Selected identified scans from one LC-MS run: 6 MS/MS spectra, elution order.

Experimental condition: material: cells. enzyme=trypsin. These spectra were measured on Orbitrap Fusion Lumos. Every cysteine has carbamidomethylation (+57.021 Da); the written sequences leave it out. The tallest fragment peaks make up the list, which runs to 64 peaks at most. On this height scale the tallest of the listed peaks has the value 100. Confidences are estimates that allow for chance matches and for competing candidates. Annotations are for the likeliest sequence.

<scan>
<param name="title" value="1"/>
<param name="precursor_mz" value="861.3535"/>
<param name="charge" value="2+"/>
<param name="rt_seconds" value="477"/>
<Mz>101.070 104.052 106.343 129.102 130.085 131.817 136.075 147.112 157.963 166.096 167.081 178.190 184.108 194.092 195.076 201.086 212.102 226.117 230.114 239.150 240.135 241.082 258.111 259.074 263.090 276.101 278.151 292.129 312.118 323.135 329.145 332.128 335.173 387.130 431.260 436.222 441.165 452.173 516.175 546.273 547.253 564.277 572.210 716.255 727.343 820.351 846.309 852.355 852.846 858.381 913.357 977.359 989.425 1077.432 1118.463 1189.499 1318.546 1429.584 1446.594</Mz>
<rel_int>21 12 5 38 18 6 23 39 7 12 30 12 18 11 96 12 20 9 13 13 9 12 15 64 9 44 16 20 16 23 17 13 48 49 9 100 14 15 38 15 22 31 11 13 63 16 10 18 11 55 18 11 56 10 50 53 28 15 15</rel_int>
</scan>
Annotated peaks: 101.070 [a1] | 104.052 [M immonium] | 129.102 [y1-H2O] | 130.085 [y1-NH3] | 136.075 [Y immonium] | 147.112 [y1] | 201.086 [int EA] | 212.102 [b2-CH4SO] | 230.114 [int QT] | 259.074 [b2-NH3] | 276.101 [b2] | 278.151 [y2] | 292.129 [int YQ] | 329.145 [int QEA] | 332.128 [int AEM] | 335.173 [y3] | 387.130 [b3-NH3] | 436.222 [y4] | 516.175 [b4-NH3] | 546.273 [y5-H2O] | 547.253 [y5-NH3] | 564.277 [y5] | 716.255 [b6-NH3] | 727.343 [y6] | 846.309 [b7-H2O] | 852.355 [prec-H2O++] | 852.846 [prec-NH3++] | 858.381 [y7] | 977.359 [b8-H2O] | 989.425 [y8] | 1118.463 [y9] | 1189.499 [y10] | 1318.546 [y11] | 1429.584 [y12-NH3] | 1446.594 [y12]
Assignment: QM(+15.99)QEAEMMYQTGMK
Chance of being right: 99%
Molecular formula: C69H112N18O25S4
Theoretical neutral mass: 1720.6929 Da

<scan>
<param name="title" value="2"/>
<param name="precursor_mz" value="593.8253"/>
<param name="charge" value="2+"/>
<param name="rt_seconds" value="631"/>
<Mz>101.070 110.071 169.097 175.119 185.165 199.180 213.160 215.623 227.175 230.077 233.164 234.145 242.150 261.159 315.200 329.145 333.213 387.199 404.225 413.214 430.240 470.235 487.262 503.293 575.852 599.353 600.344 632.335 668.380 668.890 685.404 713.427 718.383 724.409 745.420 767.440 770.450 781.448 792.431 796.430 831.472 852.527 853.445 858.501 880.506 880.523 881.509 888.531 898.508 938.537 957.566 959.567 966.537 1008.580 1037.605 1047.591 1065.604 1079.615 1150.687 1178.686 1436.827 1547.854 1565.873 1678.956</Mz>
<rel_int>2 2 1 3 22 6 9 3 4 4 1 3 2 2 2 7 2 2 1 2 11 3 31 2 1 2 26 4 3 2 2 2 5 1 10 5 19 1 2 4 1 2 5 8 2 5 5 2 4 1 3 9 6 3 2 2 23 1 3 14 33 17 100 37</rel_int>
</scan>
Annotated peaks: 175.119 [y1] | 230.077 [b2] | 329.145 [b3] | 387.199 [y4-NH3] | 404.225 [y4] | 503.293 [y5] | 632.335 [y6] | 745.420 [y7] | 858.501 [y8] | 957.566 [y9]
Assignment: NDVILEVTAGR
Chance of being right: 90%
Molecular formula: C50H87N15O18
Theoretical neutral mass: 1185.6354 Da
Another precursor seems to contribute: VLETRPALQGLLGPGTR (3+), giving 213.160 [b2] | 430.240 [y4] | 487.262 [y5] | 599.353 [b5] | 600.344 [y6] | 713.427 [y7] | 767.440 [b7] | 770.450 [y8] | 880.523 [b8] | 898.508 [y9] | 1008.580 [b9] | 1065.604 [b10] | 1178.686 [b11] | 1436.827 [y14] | 1565.873 [y15] | 1678.956 [y16]

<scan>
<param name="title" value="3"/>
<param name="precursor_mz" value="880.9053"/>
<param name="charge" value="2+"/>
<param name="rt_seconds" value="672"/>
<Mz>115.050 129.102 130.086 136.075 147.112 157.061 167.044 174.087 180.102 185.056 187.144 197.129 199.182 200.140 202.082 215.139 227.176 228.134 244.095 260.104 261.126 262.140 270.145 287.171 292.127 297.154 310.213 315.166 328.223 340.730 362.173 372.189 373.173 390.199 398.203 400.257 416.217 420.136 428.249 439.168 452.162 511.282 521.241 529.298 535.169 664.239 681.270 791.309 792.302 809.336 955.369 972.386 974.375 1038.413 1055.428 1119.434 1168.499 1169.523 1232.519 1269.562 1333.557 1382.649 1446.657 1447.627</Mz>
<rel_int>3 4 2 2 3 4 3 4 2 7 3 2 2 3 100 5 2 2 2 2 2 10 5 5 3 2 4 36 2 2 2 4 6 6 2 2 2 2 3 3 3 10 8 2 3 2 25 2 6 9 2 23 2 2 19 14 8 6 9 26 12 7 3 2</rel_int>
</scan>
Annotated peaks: 129.102 [y1-H2O] | 130.086 [y1-NH3] | 136.075 [Y immonium] | 147.112 [y1] | 174.087 [a2] | 185.056 [b2-NH3] | 187.144 [int LT-CO] | 197.129 [int LT-H2O] | 199.182 [int IL-CO] | 200.140 [int NI-CO] | 202.082 [b2] | 215.139 [int LT] | 227.176 [int IL] | 228.134 [int NI] | 244.095 [int QD] | 260.104 [int MQ] | 261.126 [int LM(+15.99)] | 262.140 [y2] | 287.171 [a3] | 292.127 [int YQ] | 297.154 [b3-H2O] | 310.213 [int ILT-H2O] | 315.166 [b3] | 328.223 [int ILT] | 362.173 [int TLM(+15.99)] | 372.189 [y3-H2O] | 373.173 [y3-NH3] | 390.199 [y3] | 400.257 [a4] | 420.136 [int QCM] | 428.249 [b4] | 439.168 [int M(+15.99)YQ] | 452.162 [int YQC] | 511.282 [b5-H2O] | 521.241 [y4] | 529.298 [b5] | 664.239 [y5-NH3] | 681.270 [y5] | 791.309 [y6-H2O] | 792.302 [y6-NH3] | 809.336 [y6] | 955.369 [y7-NH3] | 972.386 [y7] | 1055.428 [y8-CH4SO] | 1119.434 [y8] | 1232.519 [y9] | 1269.562 [y10-CH4SO] | 1333.557 [y10] | 1382.649 [y11-CH4SO] | 1446.657 [y11]
Assignment: SNILTLM(+15.99)YQCMQDK
Chance of being right: 99%
Molecular formula: C73H121N19O25S3
Theoretical neutral mass: 1759.7943 Da

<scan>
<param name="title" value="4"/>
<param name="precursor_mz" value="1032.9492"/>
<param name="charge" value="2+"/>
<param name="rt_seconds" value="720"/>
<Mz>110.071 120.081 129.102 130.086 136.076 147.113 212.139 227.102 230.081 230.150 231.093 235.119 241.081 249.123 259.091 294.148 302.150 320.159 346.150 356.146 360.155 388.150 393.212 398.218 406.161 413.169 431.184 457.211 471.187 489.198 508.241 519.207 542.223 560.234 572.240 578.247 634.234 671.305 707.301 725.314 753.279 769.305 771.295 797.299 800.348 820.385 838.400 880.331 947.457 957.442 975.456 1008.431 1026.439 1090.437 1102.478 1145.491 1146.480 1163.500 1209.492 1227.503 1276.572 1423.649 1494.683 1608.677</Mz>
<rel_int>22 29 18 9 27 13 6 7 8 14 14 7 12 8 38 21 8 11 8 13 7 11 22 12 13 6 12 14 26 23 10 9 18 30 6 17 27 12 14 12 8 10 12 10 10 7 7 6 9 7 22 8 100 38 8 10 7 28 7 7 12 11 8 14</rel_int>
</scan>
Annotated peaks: 110.071 [H immonium] | 120.081 [F immonium] | 129.102 [y1-H2O] | 130.086 [y1-NH3] | 136.076 [Y immonium] | 147.113 [y1] | 227.102 [int PE] | 230.150 [y2-CH4SO] | 235.119 [int HP] | 241.081 [b2-H2O] | 249.123 [int FT] | 259.091 [b2] | 294.148 [y2] | 302.150 [int FTA-H2O] | 320.159 [int FTA] | 356.146 [int PEE] | 388.150 [b3-H2O] | 393.212 [y3-CH4SO] | 398.218 [int FLH] | 406.161 [b3] | 457.211 [y3] | 489.198 [b4-H2O] | 508.241 [y4-CH4SO] | 519.207 [int PEEY] | 560.234 [b5-H2O] | 572.240 [y4] | 578.247 [b5] | 634.234 [int PEEYD] | 671.305 [y5-CH4SO] | 707.301 [b6-H2O] | 725.314 [b6] | 797.299 [int PEEYDY] | 800.348 [y6-CH4SO] | 820.385 [b7-H2O] | 838.400 [b7] | 947.457 [a8] | 957.442 [b8-H2O] | 975.456 [b8] | 1026.439 [y8-CH4SO] | 1090.437 [y8] | 1163.500 [y9-CH4SO] | 1209.492 [y9-H2O] | 1227.503 [y9] | 1423.649 [y11-CH4SO] | 1494.683 [y12-CH4SO] | 1608.677 [b13]
Assignment: EEFTAFLHPEEYDYM(+15.99)K
Chance of being right: 99%
Molecular formula: C95H129N19O31S
Theoretical neutral mass: 2063.8823 Da

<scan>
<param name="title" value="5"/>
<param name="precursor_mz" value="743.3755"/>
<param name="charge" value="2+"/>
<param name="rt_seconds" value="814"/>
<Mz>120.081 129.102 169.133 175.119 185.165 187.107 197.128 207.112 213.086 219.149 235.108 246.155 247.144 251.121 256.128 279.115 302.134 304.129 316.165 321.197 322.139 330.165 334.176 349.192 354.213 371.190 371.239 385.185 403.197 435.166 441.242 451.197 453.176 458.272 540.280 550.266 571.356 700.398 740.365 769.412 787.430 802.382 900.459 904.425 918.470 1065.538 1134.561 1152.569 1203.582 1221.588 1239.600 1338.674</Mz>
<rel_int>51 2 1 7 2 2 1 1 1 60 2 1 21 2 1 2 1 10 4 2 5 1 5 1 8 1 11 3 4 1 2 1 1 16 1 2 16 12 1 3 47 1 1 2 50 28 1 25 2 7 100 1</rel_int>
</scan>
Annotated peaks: 120.081 [F immonium] | 169.133 [int PV-CO] | 175.119 [y1] | 187.107 [int VS] | 197.128 [int PV] | 207.112 [int SF-CO] | 219.149 [a2] | 235.108 [int SF] | 247.144 [b2] | 251.121 [int FM-CO] | 279.115 [int FM] | 304.129 [int SSF-H2O] | 316.165 [b3-H2O] | 322.139 [int SSF] | 330.165 [int SEL] | 334.176 [b3] | 354.213 [y3-NH3] | 371.239 [y3] | 403.197 [b4-H2O] | 441.242 [y4-NH3] | 458.272 [y4] | 550.266 [b5-H2O] | 571.356 [y5] | 700.398 [y6] | 769.412 [y7-H2O] | 787.430 [y7] | 900.459 [y8-H2O] | 918.470 [y8] | 1065.538 [y9] | 1134.561 [y10-H2O] | 1152.569 [y10] | 1221.588 [y11-H2O] | 1239.600 [y11] | 1338.674 [y12]
Assignment: FVSSFMSELSPVR
Chance of being right: 99%
Molecular formula: C67H104N16O20S
Theoretical neutral mass: 1484.7334 Da

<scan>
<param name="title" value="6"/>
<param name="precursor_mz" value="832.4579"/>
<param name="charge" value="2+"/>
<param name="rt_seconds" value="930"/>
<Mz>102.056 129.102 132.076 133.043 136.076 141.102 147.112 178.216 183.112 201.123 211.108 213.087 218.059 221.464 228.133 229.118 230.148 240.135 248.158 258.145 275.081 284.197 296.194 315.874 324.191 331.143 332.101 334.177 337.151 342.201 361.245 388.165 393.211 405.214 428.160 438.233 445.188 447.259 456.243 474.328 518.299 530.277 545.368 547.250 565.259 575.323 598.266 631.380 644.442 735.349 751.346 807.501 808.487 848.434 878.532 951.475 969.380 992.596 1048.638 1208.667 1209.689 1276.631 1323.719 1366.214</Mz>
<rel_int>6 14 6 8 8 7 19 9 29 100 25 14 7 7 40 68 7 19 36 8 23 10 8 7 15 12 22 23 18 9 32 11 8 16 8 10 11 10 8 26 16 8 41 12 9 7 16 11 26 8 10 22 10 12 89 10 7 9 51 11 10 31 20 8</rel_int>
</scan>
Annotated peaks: 102.056 [a1] | 129.102 [y1-H2O] | 133.043 [C(cam) immonium] | 136.076 [Y immonium] | 147.112 [y1] | 201.123 [a2] | 211.108 [b2-H2O] | 218.059 [int CG] | 228.133 [int LN] | 229.118 [b2] | 230.148 [y2-H2O] | 248.158 [y2] | 275.081 [int NC] | 284.197 [int VAL] | 324.191 [b3-H2O] | 331.143 [int CGI] | 332.101 [int NCG] | 334.177 [int AYV] | 342.201 [b3] | 361.245 [y3] | 388.165 [int LNC] | 405.214 [int GIAY] | 438.233 [b4-H2O] | 445.188 [int LNCG] | 447.259 [int IAYV] | 456.243 [b4] | 474.328 [y4] | 545.368 [y5] | 598.266 [b5-H2O] | 644.442 [y6] | 807.501 [y7] | 878.532 [y8] | 1048.638 [y10] | 1208.667 [y11]
Assignment: EVLNCGIAYVALLTK
Chance of being right: 99%
Molecular formula: C75H126N18O22S
Theoretical neutral mass: 1662.9015 Da